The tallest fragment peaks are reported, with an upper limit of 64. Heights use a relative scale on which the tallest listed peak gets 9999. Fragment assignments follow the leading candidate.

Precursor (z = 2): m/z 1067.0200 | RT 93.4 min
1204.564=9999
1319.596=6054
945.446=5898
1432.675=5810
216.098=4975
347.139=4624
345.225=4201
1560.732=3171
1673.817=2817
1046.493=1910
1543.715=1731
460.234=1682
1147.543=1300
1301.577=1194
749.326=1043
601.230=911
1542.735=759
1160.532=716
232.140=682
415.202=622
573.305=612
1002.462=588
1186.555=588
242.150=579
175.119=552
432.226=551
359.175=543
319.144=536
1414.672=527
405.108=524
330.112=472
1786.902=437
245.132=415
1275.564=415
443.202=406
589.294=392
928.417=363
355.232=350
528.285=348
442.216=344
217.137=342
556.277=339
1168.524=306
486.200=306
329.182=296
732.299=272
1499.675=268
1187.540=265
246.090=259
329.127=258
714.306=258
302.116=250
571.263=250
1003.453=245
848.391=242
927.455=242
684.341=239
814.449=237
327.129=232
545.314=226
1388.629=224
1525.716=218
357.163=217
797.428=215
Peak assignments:
mz,ion
175.119,y1 +R
232.140,y2 +G
345.225,y3 +I
589.294,y5 +ED
749.326,y6 +C[Carbamidomethyl]
848.391,y7 +V
945.446,y8 +P
1046.493,y9 +T
1147.543,y10 +T
1204.564,y11 +G
1319.596,y12 +D
1432.675,y13 +L
1560.732,y14 +Q
1786.902,y16 +LL
216.098,b2 +TN
347.139,b3 +M
573.305,b5 +LL
814.449,b7 +QL
732.299,y6-NH3
928.417,y8-NH3
1186.555,y11-H2O
1187.540,y11-NH3
1301.577,y12-H2O
1414.672,y13-H2O
1542.735,y14-H2O
1543.715,y14-NH3
329.127,b3-H2O
330.112,b3-NH3
442.216,b4-H2O
556.277,b5-NH3
684.341,b6-NH3
797.428,b7-NH3
319.144,a3
545.314,a5
217.137,int(ML-CO)
242.150,int(LQ)
245.132,int(ML)
246.090,int(NM)
355.232,int(LLQ)
359.175,int(NML)
405.108,int(C[Carbamidomethyl]ED)
486.200,int(PVC[Carbamidomethyl]E)
601.230,int(PVC[Carbamidomethyl]ED)
Suggested sequence: TNMLLQLDGTTPVC[Carbamidomethyl]EDIGR, 99%
Chemical formula: C88H149N25O32S2 | Precursor error: +0.6 ppm | Bonds covered: 15 of 18 | Neutral mass: 2132.025 Da

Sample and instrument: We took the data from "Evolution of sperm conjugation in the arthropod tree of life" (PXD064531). Conditions of this sample: organism: Cuerna striata; material: spermatostyles (pooled from several males); extract: SDS-PAGE gel slice, in-gel tryptic digest; fraction: gel slice 3. Peptides were generated by digestion with trypsin. Analysis was carried out on Orbitrap Fusion Lumos.